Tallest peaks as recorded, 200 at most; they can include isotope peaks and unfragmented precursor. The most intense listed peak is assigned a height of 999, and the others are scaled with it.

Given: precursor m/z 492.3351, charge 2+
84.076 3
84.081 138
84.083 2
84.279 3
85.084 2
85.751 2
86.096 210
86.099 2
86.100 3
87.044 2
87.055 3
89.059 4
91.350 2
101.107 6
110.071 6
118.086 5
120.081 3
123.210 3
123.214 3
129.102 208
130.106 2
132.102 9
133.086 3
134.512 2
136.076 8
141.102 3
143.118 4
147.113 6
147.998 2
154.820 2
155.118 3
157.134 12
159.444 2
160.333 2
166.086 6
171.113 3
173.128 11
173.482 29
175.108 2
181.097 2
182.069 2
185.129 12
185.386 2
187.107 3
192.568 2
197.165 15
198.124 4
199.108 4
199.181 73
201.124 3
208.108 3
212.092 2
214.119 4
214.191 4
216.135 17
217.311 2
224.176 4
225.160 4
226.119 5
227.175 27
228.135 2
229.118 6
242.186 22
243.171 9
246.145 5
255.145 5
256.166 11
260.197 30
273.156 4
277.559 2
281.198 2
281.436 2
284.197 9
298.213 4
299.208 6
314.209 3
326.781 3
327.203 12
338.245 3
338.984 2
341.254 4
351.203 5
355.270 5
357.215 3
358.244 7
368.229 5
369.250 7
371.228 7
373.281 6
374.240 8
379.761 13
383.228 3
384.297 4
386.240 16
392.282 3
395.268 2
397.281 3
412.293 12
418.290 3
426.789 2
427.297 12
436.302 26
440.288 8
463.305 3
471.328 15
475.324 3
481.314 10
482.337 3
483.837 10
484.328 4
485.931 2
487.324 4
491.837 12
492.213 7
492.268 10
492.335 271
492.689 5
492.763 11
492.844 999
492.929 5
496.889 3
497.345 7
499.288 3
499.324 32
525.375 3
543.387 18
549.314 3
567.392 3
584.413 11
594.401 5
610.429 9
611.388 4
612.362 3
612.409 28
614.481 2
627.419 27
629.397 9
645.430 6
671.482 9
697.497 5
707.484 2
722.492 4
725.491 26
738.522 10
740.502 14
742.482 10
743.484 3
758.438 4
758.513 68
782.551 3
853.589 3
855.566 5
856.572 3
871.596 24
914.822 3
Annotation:
ion	m/z
y1 +L	132.102
y2 +N	246.145
y3 +K	374.240
y4 +L	487.324
y6 +AA	629.397
y7 +I	742.482
y8 +L	855.566
b2 +KL	242.186
b3 +I	355.270
b5 +AA	497.345
b6 +L	610.429
b7 +K	738.522
b8++ +N	426.789
y2-H2O	228.135
y2-NH3	229.118
y3-NH3	357.215
b2-H2O	224.176
b2-NH3	225.160
b3-NH3	338.245
a1	101.107
a2	214.191
parent++	492.335
internal IAA	256.166
internal LIA	298.213
internal LIAA	369.250
imm. K-NH3	84.081
imm. L/I	86.096
imm. N	87.055
imm. K-NH3 iso1	85.084
y7 iso1	743.484
y8 iso1	856.572
Candidate sequences: {"KLIAALKNL": 0.99}
Mods: none
Elemental formula: C46H86N12O11
Calculated monoisotopic mass: 982.6539 Da
Precursor mass error: +1.8 ppm
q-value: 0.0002
Species: Homo sapiens
Another precursor seems to contribute: LLSKGLIKL, charge 2, m/z 492.84; its peaks: b2 227.175, y2 260.197, b3 314.209, y3 373.281, b5 499.324, y5 543.387, b6 612.409, y6 671.482, b7 725.491, y7 758.513, b8 853.589, y8 871.596

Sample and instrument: Organism: Homo sapiens. Sample conditions: run type: fraction series; strain: SK-N-MC expressing HLA-A*02:01; material: cells; health: Ewing sarcoma; treatment: interferon gamma; dose: 100 IU/mL; time: 24 h; extract: HLA class I peptides (bb7.2 immunoprecipitation); fraction: 4. No protease was used to prepare these peptides. Data were collected with HCD fragmentation on Orbitrap Fusion.